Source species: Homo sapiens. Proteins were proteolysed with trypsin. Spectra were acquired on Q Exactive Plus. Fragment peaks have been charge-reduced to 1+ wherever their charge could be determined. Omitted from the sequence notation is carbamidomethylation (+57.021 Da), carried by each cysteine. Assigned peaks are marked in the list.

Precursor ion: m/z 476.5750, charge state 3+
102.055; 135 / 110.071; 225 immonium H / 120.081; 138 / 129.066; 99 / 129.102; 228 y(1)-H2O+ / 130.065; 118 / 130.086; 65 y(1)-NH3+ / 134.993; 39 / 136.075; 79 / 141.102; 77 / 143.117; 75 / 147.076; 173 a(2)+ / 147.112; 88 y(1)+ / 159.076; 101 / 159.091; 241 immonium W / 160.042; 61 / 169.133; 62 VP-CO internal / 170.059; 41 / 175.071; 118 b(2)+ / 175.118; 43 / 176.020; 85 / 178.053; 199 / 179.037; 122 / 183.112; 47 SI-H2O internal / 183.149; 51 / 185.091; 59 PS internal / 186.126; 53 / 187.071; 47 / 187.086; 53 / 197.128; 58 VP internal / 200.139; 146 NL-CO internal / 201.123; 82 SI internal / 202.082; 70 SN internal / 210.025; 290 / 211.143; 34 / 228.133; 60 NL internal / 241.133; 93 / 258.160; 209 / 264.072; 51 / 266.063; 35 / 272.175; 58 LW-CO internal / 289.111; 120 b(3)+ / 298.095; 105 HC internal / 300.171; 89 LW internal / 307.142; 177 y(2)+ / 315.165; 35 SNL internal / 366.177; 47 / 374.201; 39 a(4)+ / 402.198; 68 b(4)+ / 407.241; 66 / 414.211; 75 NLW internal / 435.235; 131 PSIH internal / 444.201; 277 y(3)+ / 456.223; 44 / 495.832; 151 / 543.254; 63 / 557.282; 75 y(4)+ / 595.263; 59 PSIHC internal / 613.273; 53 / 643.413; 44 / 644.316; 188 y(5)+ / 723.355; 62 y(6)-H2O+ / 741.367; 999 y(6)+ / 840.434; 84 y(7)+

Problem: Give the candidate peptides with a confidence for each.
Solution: SSNLWVPSIHCK
Posterior probability: 0.99

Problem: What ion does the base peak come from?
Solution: m/z: 741.367 | Ion: y(6)+ | Description: the last 6 residues (PSIHCK), charge 1+

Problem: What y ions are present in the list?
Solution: y1, y2, y3, y4, y5, y6 and y7.